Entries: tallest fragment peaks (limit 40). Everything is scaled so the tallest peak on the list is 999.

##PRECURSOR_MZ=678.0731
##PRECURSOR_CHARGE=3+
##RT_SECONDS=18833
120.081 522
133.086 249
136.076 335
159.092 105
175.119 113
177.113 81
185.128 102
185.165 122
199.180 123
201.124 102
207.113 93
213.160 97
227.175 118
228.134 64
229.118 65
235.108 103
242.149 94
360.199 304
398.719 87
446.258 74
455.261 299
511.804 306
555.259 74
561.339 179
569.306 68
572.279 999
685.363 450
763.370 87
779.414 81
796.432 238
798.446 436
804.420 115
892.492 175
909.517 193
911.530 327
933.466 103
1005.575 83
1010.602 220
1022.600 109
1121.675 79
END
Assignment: QQLQALNLLVILLPDANR (high, 99%)
Molecular formula: C91H158N26O26
Calculated mass: 2031.1841 Da
Precursor error: +6.6 ppm
Intensity explained: 60%
Cleavages seen: 10 of 17
Source protein: Rho GTPase-activating protein 18 (ARHGAP18, Q8N392)
Protein positions: 434-451
Identified fragments:
y(5): 572.279
y(6): 685.363
y(7): 798.446
y(8): 911.530
y(3): 360.199
b(7): 796.432
y(9): 1010.602
b(8): 909.517
b(8)-NH3: 892.492
internal-LL-CO: 199.180
internal-LV-CO: 185.165
internal-LL: 227.175
y(1): 175.119
b(9): 1022.600
internal-AL: 185.128
internal-LV: 213.160
internal-QL: 242.149
b(9)-NH3: 1005.575
b(10): 1121.675
b(5): 569.306
internal-LN: 228.134

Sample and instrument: The analysed material came from Homo sapiens. Enzymatic digestion was performed using trypsin. How were the ions fragmented? By HCD.